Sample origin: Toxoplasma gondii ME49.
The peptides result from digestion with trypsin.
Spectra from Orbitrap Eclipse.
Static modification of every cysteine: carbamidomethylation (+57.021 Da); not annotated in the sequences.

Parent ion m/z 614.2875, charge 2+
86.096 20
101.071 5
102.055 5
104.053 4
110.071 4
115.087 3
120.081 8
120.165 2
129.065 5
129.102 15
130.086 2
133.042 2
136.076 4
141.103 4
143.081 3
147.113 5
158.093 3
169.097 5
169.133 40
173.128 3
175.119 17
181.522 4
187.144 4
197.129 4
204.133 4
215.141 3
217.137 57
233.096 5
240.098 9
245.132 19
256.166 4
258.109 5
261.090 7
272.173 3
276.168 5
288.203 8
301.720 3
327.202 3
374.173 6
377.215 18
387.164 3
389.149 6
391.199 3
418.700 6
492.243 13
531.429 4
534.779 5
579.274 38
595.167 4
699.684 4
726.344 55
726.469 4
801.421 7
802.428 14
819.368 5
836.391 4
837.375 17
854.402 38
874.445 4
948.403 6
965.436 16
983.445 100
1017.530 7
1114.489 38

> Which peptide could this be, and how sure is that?
1) IMEQFSDTTR 99%

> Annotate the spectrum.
{"immonium L/I": 86.10, "immonium Q": 101.07, "immonium E": 102.06, "immonium M": 104.05, "immonium F": 120.08, "y1-NH3": 158.09, "y1": 175.12, "a2": 217.14, "int(ME-CO)": 233.10, "int(EQ-H2O)": 240.10, "b2": 245.13, "int(EQ)": 258.11, "int(ME)": 261.09, "y2": 276.17, "b3": 374.17, "y3": 377.22, "int(MEQ)": 389.15, "y7-H2O 2+": 418.70, "y4": 492.24, "y5": 579.27, "y6": 726.34, "y7-H2O": 836.39, "y7-NH3": 837.38, "y7": 854.40, "y8-H2O": 965.44, "y8": 983.45, "y9": 1114.49}

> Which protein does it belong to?
Replication factor C subunit 4, putative (TGME49_210960, A0A125YWJ7), residues 153 to 162.

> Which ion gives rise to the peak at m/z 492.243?
The peak at m/z 492.243 is the ion y4, which here means the last 4 residues (DTTR), charge 1+.

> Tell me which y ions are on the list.
y1, y2, y3, y4, y5, y6, y7, y8 and y9.

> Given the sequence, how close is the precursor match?
The computed m/z is 614.2873; the error is therefore +0.3 ppm.